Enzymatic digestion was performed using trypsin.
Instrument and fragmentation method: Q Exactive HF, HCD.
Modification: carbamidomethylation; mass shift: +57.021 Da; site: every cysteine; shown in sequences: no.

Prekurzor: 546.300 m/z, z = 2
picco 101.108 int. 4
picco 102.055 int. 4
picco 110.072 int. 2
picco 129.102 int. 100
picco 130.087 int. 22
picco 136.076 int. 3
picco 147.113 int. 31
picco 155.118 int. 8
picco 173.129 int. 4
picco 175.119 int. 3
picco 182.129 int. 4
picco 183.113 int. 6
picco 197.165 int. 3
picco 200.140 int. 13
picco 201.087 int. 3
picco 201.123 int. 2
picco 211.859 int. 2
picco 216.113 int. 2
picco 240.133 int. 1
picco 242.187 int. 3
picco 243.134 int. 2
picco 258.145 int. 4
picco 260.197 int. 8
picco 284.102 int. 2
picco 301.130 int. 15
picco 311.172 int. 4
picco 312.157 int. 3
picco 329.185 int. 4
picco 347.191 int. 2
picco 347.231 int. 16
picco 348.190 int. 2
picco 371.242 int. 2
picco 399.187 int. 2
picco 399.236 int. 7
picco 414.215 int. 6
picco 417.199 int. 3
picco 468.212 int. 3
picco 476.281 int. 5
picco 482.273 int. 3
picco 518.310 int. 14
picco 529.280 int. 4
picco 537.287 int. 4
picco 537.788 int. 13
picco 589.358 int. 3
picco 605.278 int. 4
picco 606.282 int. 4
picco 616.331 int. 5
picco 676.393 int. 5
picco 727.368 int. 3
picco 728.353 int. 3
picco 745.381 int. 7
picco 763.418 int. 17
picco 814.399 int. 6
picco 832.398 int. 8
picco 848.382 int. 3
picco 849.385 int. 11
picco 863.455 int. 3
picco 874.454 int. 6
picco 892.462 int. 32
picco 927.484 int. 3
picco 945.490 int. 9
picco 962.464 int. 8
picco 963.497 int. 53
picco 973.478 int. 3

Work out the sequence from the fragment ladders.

The precursor at m/z 546.300 with charge 2+ has a neutral mass of 1090.585 Da.

y series, read from the C-terminus, starting from water plus a proton (19.018):
y1 147.113: +128.095 = K
y2 260.197: +113.084 = L/I
y3 347.231: +87.034 = S
y5 589.358: +242.127 = a gap that could be E + L/I, or K + N
y6 676.393: +87.035 = S
y7 763.418: +87.025 = S
y8 892.462: +129.044 = E
y9 963.497: +71.035 = A
Step from the final y ion to the whole peptide (MH+): 128.10 = K

The b series is read from the N-terminus and starts from a proton (1.007):
b2 200.140: +199.133 = a gap that could be A + K
b3 329.185: +129.045 = E
b? 616.331: +287.146 = a gap that could be M + R, or T + W
b? 745.381: +129.050 = E
b? 832.398: +87.017 = S
b? 945.490: +113.092 = L/I
MH+ - H2O - last b ion: 128.09 = K

From b 616.331, y 589.358 and the neutral mass: 113.09 = L/I

Result: KAESSLESLK, 1090.587 Da (calculated). The masses do not tell L from I, so that choice is not read from the ladders.

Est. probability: 0.99
Annotation: a1 = 101.108, imm E = 102.055, y1-H2O = 129.102, y1-NH3 = 130.087, y1 = 147.113, internal SL-CO = 173.129, b2-H2O = 182.129, b2-NH3 = 183.113, b2 = 200.140, internal AE = 201.087, internal SL = 201.123, y2-H2O = 242.187, internal LE = 243.134, y2 = 260.197, b3-H2O = 311.172, b3-NH3 = 312.157, b3 = 329.185, y3 = 347.231, b4-NH3 = 399.187, internal ESSL = 417.199, prec-H2O++ = 537.287, prec-NH3++ = 537.788, y5 = 589.358, b6 = 616.331, y6 = 676.393, b7-H2O = 727.368, b7-NH3 = 728.353, b7 = 745.381, y7 = 763.418, b8-H2O = 814.399, b8 = 832.398, y8-H2O = 874.454, y8 = 892.462, b9-H2O = 927.484, b9 = 945.490, y9 = 963.497